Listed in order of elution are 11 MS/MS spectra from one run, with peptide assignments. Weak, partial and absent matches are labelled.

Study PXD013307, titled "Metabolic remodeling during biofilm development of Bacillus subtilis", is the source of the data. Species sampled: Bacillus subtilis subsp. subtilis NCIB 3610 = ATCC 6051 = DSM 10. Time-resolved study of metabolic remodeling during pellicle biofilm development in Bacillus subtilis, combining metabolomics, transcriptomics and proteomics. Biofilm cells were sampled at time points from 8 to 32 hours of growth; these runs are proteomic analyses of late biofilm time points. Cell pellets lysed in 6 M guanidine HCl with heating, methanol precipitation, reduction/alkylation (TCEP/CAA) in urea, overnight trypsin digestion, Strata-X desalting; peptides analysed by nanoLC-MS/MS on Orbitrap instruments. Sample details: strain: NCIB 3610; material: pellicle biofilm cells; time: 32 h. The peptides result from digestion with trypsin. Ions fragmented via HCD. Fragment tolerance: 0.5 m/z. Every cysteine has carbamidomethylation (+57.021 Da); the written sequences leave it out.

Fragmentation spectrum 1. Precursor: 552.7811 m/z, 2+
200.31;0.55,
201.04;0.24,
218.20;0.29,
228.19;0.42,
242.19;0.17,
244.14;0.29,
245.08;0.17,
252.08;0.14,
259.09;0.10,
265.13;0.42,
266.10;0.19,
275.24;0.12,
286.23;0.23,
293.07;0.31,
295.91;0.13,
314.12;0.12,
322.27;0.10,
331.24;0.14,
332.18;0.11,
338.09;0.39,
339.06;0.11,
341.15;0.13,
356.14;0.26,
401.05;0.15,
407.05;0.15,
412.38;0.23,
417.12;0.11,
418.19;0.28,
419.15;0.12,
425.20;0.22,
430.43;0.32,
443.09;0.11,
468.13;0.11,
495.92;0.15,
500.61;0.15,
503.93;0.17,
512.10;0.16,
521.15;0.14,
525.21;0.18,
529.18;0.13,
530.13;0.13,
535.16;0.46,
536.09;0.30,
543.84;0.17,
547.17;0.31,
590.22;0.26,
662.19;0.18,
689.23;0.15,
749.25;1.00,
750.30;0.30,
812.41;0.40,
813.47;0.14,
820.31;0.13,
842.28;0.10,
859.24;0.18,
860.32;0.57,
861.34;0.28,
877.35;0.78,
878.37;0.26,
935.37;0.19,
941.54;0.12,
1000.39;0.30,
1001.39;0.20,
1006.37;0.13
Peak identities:
y2+ 218.20
y3+ 331.24
y4+ 418.19
y5+ 547.17
y6+ 662.19
y7+ 749.25
y8+ 877.35
y9++ 495.92
b2+ 228.19
b3+ 356.14
b4+ 443.09
y2-NH3+ 201.04
y3-NH3+ 314.12
y5-H2O+ 529.18
y8-NH3+ 860.32
b3-H2O+ 338.09
b4-H2O+ 425.20
precursor-H2O++ 543.84
y7+ 13C 750.30
y8-NH3+ 13C 861.34
y8+ 13C 878.37
Suggested sequence: NLQSDESIAK
Chance of being right: 99%
Error: +1.6 ppm
Protein match: Bacillopeptidase F (bpr, P16397)
Position in protein: 768-777
Specificity: one end was not made by the enzyme

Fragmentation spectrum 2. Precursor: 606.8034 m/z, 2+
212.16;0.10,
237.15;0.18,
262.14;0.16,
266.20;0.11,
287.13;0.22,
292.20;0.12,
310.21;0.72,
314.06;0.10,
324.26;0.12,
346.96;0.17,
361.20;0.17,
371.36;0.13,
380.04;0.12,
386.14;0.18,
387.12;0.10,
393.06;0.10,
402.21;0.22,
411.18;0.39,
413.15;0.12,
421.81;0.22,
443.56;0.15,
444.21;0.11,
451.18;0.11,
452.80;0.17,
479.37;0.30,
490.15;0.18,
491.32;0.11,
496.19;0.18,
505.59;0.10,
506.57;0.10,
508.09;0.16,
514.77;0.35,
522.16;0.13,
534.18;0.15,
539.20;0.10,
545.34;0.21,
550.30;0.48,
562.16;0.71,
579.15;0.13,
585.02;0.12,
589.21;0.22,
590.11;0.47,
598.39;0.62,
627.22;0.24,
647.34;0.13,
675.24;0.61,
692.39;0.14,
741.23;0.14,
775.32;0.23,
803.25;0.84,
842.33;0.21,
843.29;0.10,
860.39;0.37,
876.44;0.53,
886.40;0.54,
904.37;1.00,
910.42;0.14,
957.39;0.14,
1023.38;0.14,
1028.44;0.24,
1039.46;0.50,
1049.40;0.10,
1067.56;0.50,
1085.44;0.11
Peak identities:
y2+ 262.14
y3+ 361.20
y4+ 490.15
y5+ 627.22
y5++ 314.06
y6+ 741.23
y7+ 842.33
y7++ 421.81
y8+ 957.39
y8++ 479.37
y9+ 1028.44
y9++ 514.77
y10++ 550.30
y6++ or b4+ 371.36
y7+ 13C 843.29
Suggested sequence: LAADTNHEVSR
Chance of being right: 99%
Error: +2.3 ppm
Protein match: Putative peroxiredoxin YkuU (ykuU, O34564)
Position in protein: 104-114
Specificity: one end was not made by the enzyme

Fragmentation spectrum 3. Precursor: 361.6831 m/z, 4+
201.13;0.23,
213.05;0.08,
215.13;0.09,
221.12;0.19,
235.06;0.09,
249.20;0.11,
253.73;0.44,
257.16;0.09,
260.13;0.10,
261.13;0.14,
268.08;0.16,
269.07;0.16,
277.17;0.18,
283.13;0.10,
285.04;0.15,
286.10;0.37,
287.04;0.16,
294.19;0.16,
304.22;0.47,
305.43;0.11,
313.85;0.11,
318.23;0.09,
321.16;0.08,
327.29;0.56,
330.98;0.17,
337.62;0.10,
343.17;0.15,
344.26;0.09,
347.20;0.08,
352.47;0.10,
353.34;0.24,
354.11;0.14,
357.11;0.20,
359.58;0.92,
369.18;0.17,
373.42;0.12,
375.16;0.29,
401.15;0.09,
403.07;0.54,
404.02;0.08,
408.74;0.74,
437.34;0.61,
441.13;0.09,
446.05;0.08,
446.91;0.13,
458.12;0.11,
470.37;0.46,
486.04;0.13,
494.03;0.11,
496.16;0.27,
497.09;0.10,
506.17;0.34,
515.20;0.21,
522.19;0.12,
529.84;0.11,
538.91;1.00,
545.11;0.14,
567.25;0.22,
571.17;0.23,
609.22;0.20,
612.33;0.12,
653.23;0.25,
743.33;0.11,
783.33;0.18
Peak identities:
y2+ 304.22
y3+ 375.16
y4+ 458.12
y7+ 783.33
y8++ 470.37
y9++ 538.91
y9+++ 359.58
y10++ 612.33
y10+++ 408.74
b2+ 221.12
b7++ 437.34
b8++ 494.03
y5+ or b10++ 571.17
Suggested sequence: GYFHRPDLT[Dehydrated]AER
Chance of being right: 75%
Not ruled out: GYFHRPDLTAE[Dehydrated]R (confidence 10%)
The fragments leave the site open.
Protein match: Dimodular nonribosomal peptide synthase (dhbF, P45745)
Position in protein: 809-820

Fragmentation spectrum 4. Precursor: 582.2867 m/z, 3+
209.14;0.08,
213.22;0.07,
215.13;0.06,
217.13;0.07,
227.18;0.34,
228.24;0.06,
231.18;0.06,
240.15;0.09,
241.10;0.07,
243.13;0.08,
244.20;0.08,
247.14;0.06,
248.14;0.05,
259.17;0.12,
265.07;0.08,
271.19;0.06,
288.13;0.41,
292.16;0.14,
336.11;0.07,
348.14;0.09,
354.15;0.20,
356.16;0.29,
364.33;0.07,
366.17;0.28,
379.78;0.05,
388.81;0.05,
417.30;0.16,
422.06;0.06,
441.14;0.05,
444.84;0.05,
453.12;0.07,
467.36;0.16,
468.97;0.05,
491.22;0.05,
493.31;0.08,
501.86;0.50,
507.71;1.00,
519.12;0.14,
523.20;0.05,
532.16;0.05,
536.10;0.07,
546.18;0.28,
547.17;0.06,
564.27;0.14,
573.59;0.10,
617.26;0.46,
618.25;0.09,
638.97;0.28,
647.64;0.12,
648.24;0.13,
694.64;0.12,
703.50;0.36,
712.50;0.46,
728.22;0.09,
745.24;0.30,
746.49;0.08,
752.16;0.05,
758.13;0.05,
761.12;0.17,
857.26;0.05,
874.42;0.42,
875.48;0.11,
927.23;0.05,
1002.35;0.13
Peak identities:
y2+ 288.13
y3+ 417.30
y3++ 209.14
y4+ 546.18
y5+ 617.26
y6+ 745.24
y7+ 874.42
y8+ 1002.35
y8++ 501.86
y10++ 638.97
y11++ 703.50
b2+ 243.13
y2-NH3+ 271.19
y6-NH3+ 728.22
a2+ 215.13
y4+ 13C 547.17
y5+ 13C 618.25
y7+ 13C 875.48
Suggested sequence: EIPEE[Dehydrated]YKEQAEELR
Chance of being right: 45%
Not ruled out: EIPE[Dehydrated]EYKEQAEELR (confidence 20%); E[Dehydrated]IPEEYKEQAEELR (confidence 20%)
The fragments leave the site open.
Protein match: Elongation factor G (fusA, P80868)
Position in protein: 198-211

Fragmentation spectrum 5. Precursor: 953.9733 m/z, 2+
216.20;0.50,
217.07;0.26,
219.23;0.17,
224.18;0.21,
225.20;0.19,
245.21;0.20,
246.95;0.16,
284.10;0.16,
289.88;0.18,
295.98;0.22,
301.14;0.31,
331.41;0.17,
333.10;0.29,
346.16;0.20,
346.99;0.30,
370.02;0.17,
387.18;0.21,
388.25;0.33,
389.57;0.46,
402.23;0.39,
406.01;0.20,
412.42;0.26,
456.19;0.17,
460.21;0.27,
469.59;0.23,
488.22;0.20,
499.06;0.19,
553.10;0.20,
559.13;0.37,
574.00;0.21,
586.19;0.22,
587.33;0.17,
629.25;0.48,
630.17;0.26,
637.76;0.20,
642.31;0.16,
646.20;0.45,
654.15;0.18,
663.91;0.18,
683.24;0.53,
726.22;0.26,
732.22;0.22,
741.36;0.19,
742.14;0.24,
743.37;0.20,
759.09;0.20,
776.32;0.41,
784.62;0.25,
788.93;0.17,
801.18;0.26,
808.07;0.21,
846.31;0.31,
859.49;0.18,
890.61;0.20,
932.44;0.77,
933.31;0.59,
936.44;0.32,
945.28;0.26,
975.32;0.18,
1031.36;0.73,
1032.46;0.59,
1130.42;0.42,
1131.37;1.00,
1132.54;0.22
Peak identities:
y2+ 289.88
y3+ 346.99
y6+ 629.25
y9+ 932.44
y10+ 1031.36
y11+ 1130.42
y16++ 846.31
b2+ 216.20
b4+ 388.25
b7+ 776.32
y7-NH3+ 741.36
b4-H2O+ 370.02
b5-NH3+ 499.06
b6-NH3+ 646.20
a5+ 488.22
y6+ 13C 630.17
y9+ 13C 933.31
y10+ 13C 1032.46
Suggested sequence: NTDGQFIVVSSEGPKGDR isolated at M+1
Chance of being right: 98%
Protein match: Quercetin 2,3-dioxygenase (qdoI, P42106)
Position in protein: 213-230

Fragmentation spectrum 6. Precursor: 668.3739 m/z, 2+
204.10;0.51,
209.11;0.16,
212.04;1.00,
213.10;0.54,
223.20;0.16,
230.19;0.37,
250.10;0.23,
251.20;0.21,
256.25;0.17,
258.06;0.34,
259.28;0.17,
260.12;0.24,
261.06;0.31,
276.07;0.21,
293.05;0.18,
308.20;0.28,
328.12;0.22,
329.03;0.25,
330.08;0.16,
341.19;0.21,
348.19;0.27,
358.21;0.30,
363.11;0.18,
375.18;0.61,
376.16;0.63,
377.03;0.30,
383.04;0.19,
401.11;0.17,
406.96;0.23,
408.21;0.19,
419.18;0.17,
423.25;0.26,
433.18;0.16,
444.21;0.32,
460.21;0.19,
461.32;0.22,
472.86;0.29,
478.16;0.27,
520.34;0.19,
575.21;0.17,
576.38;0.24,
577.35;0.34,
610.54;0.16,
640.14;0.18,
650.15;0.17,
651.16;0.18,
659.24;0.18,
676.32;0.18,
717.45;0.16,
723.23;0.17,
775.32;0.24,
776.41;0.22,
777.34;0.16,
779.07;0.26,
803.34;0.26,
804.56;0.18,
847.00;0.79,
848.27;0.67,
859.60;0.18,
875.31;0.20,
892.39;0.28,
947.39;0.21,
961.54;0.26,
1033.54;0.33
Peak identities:
y2+ 204.10
b3+ 308.20
b5+ 478.16
b6+ 577.35
b12+ 1033.54
b5-H2O+ 460.21
precursor-H2O++ 659.24
Suggested sequence: GLHVAVVGATGAVGQ
Chance of being right: 98%
Error: +1.9 ppm
Protein match: Aspartate-semialdehyde dehydrogenase (asd, Q04797)
Position in protein: 4-18
Specificity: one end was not made by the enzyme

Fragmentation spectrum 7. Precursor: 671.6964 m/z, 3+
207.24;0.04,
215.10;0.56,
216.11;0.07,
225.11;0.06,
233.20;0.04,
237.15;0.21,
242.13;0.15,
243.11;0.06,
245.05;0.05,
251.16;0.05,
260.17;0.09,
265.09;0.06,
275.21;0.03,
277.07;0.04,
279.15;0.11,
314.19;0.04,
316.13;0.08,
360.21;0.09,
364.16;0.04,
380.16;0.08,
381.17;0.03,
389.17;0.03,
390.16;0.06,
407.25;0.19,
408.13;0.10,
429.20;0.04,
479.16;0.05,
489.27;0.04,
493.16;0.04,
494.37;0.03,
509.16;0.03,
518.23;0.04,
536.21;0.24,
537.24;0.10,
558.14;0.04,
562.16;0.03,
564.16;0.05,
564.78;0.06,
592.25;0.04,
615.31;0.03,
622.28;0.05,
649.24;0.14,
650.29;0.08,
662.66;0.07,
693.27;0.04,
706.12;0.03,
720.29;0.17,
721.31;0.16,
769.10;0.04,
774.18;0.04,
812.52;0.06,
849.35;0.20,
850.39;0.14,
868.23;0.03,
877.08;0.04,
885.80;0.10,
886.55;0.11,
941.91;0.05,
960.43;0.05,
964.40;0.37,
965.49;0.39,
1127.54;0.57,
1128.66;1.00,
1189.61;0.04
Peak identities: nothing assigned
Suggested sequence: no peptide assigned

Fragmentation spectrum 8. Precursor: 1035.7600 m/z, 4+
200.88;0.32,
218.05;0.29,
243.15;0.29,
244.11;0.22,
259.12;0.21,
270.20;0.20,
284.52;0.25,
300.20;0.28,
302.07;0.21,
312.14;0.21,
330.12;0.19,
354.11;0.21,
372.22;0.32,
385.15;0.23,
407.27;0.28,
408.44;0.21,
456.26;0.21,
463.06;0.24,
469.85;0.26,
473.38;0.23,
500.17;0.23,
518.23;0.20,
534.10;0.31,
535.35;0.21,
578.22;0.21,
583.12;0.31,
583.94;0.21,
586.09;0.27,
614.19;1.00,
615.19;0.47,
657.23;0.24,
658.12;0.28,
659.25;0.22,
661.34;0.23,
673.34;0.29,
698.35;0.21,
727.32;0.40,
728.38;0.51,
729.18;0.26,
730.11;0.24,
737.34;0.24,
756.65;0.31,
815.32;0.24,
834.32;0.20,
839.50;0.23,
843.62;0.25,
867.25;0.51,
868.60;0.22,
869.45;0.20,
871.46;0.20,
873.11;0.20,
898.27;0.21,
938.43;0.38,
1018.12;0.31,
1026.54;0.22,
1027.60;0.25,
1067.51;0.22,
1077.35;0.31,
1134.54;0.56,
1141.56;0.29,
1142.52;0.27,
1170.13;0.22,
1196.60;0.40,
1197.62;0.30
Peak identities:
y3+ 407.27
y4+ 535.35
y5+ 698.35
y7+ 898.27
y8+ 1027.60
y9+ 1141.56
y19++ 1134.54
b5+ 614.19
b8+ 867.25
b9+ 938.43
b9++ 469.85
b10+ 1067.51
b10++ 534.10
b11+ 1196.60
y2-NH3+ 243.15
y4-NH3+ 518.23
y6++ or b7++ 385.15
b5+ 13C 615.19
y9+ 13C 1142.52
b11+ 13C 1197.62
Suggested sequence: RSEQLPGVAEEFLETDAPVFWAQQGLVNEEAYQM[Oxidation]LK isolated at M+1
Chance of being right: 90%
Not ruled out: RSEQLPGVAEEFLETDAPVFWAQQGLVN[Deamidated]EEAYQM[Oxidation]LK (confidence 5%)
A deamidated peptide is hard to tell from a heavier isotope of the unmodified one.
Protein match: Uncharacterized protein YneT (yneT, Q45065)
Position in protein: 80-115

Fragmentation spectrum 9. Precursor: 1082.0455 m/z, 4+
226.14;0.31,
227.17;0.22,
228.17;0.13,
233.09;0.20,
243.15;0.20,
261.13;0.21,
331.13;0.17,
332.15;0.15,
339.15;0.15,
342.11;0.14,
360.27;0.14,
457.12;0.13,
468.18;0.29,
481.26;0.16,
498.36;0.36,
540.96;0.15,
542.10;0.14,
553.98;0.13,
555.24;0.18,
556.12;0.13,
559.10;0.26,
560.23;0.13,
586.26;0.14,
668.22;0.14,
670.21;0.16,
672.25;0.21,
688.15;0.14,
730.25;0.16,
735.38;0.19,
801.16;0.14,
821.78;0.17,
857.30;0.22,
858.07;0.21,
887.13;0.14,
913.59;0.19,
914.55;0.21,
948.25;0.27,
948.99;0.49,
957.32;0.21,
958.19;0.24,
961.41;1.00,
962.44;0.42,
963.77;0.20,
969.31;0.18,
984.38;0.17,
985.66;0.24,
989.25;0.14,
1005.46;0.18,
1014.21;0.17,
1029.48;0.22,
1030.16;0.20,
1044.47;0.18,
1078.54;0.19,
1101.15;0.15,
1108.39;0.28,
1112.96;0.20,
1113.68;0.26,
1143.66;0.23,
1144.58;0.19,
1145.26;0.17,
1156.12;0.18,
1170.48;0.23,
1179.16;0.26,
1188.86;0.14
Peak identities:
y3+ 331.13
y7+ 735.38
y9+ 961.41
y10+ 1108.39
b2+ 243.15
b5+ 555.24
b6+ 668.22
b18++ 1014.21
b19++ 1078.54
y5-NH3+ 498.36
y9+ 13C 962.44
Suggested sequence: ELAQLLEEHHEEIAALSIESMVQGASGMIVM[Oxidation]PEGYLAGVR isolated at M+1
Chance of being right: 65%
Not ruled out: ELAQLLEEHHEEIAALSIESMVQGASGM[Oxidation]IVMPEGYLAGVR isolated at M+1 (confidence 10%); ELAQLLEEHHEEIAALSIESM[Oxidation]VQGASGMIVMPEGYLAGVR isolated at M+1 (confidence 10%)
The fragments leave the site open.
Protein match: L-Lysine--8-amino-7-oxononanoate transaminase (bioK, P53555)
Position in protein: 199-238

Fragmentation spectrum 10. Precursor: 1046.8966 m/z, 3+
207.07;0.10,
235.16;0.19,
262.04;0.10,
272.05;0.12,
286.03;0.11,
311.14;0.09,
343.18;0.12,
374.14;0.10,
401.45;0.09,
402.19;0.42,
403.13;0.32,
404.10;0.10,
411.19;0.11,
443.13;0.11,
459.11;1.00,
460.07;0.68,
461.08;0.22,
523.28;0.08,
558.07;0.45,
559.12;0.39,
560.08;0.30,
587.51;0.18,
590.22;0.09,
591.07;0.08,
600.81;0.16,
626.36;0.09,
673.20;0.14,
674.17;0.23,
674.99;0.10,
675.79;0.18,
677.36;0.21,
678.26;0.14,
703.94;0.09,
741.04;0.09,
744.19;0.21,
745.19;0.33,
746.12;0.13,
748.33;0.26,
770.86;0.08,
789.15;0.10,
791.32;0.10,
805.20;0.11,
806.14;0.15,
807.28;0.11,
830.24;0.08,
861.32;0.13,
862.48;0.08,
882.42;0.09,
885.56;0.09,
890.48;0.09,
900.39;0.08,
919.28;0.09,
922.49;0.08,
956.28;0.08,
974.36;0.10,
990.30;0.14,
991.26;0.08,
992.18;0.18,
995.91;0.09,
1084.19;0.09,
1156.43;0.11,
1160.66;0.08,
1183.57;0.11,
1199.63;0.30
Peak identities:
y5+ 677.36
y6+ 748.33
y7+ 861.32
y8+ 974.36
y14++ 830.24
b2+ 235.16
b9+ 956.28
b11+ 1156.43
y2-H2O+ 286.03
y10-H2O+ 1199.63
a2+ 207.07
y7+ 13C 862.48
Suggested sequence: SFIGDALDHLSPLIKQNAENLLAPYLER isolated at M+1
Chance of being right: 55%
Not ruled out: SFIGDALDHLSPLIKQN[Deamidated]AENLLAPYLER (confidence 10%)
A deamidated peptide is hard to tell from a heavier isotope of the unmodified one.

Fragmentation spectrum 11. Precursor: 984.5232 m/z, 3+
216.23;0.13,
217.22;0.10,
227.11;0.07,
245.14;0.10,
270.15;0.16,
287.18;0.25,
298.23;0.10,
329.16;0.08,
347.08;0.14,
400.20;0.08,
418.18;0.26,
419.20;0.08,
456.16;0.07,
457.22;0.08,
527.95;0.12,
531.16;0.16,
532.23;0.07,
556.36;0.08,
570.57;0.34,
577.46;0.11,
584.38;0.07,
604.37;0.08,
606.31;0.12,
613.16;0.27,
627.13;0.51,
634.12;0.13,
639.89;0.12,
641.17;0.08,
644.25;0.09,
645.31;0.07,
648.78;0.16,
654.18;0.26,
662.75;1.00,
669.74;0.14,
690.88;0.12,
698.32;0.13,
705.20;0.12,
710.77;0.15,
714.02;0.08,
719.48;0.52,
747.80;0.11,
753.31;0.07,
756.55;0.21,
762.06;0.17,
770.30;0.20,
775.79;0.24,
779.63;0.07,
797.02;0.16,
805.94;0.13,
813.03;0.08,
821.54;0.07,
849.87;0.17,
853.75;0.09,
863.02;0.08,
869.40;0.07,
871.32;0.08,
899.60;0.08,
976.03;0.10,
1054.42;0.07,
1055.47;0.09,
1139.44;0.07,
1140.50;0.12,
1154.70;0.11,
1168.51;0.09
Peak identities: nothing assigned
Suggested sequence: unidentified